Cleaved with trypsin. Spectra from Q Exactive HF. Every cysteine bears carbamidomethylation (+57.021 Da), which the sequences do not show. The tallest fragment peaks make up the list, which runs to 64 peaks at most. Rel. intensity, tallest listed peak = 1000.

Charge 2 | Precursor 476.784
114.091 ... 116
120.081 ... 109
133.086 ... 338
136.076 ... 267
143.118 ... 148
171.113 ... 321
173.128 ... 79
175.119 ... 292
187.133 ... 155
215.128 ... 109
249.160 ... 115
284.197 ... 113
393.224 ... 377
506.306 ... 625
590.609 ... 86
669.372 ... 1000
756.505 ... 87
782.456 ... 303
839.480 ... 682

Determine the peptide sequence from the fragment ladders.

The precursor at m/z 476.784, charge 2+, has a neutral mass of 951.553 Da.

Stepping through the y ions from the C-terminus, beginning from water plus a proton (19.018):
y1 175.119: +156.101 = R
y3 393.224: +218.105 = a gap, perhaps A + F
y4 506.306: +113.082 = L/I
y5 669.372: +163.066 = Y
y6 782.456: +113.084 = L/I
y7 839.480: +57.024 = G
Subtract the last y ion from the whole peptide (MH+): 113.08 = L/I

The b series is read from the N-terminus and starts from a proton (1.007):
b2 171.113: +170.106 = a gap, perhaps A + V, or G + L/I
b3 284.197: +113.084 = L/I

Result: LGLYL{218.105}R, incomplete where a mass is shown. L = Leu or Ile.

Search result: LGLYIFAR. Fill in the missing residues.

218.105 = FA (calculated 218.106)
The whole peptide comes to 951.554 Da, against 951.553 measured.

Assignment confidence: 0.99
Peaks accounted for: 120.081 is imm(F), 136.076 is imm(Y), 143.118 is a2, 171.113 is b2, 175.119 is y1, 284.197 is b3, 393.224 is y3, 506.306 is y4, 669.372 is y5, 782.456 is y6, 839.480 is y7